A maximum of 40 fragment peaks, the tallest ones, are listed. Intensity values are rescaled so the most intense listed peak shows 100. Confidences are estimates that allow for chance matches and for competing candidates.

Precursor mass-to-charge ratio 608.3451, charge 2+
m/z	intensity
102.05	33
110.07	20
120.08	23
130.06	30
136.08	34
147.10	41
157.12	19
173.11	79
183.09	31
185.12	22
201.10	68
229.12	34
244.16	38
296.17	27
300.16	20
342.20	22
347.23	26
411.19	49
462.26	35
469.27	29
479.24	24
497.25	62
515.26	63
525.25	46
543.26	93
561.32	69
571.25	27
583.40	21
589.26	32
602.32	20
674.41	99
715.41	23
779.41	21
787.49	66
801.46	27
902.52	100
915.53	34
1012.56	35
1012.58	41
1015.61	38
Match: EALDLIVDSIK
Probability: 0.99
Close rivals: none
Precursor error: -0.1 ppm
Share of listed intensity explained: 34%
Bond coverage: 7 of 10
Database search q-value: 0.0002
Neutral mass: 1214.676 Da
Fragment assignments:
102.05 a1
300.16 internal ALD
342.20 internal LDL
347.23 y3
411.19 b4-H2O
462.26 y4
561.32 y5
674.41 y6
787.49 y7
902.52 y8
1015.61 y9

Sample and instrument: Proteolytic enzyme: trypsin.